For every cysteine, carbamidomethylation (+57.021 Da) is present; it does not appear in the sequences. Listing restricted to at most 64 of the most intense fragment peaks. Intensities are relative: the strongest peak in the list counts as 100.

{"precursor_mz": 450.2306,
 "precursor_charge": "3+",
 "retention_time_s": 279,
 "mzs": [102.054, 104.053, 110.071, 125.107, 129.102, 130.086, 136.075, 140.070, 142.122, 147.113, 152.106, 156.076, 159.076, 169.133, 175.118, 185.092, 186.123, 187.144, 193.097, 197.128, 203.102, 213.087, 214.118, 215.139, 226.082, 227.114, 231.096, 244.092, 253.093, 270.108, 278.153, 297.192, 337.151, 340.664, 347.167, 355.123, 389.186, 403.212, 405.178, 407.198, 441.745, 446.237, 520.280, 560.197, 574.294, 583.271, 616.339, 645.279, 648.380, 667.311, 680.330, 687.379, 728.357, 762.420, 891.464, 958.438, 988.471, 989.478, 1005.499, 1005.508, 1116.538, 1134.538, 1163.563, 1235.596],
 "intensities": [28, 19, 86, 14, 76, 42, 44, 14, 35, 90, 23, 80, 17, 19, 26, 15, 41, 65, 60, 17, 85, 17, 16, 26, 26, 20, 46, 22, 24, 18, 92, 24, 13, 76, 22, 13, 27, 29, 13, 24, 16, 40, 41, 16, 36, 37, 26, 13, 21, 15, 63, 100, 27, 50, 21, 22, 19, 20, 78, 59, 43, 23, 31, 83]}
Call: LTENENKLEMK [confident, 99%]
Chemical formula: C56H97N15O21S
Precursor mass error: -0.3 ppm
Explained intensity: 40%
Bond coverage: 10 of 10
Neutral mass: 1347.670 Da
Residues whose order the peaks leave open: none
Annotation:
y1	147.113
y2	278.153
y3	407.198
y4	520.280
y5	648.380
y6	762.420
y7	891.464
y7^2	446.237
y8	1005.508
y9	1134.538
y10	1235.596
b2	215.139
y1-H2O	129.102
y1-NH3	130.086
y3-H2O	389.186
y8-NH3	988.471
y9-H2O	1116.538
b2-H2O	197.128
a2	187.144
Imm-E	102.054
Imm-M	104.053
y8-NH3 M+1	989.478

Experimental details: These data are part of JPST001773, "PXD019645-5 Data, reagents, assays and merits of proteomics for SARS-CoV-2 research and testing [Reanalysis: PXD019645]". Digestion enzyme: trypsin. For these measurements the instrument was Orbitrap Fusion Lumos.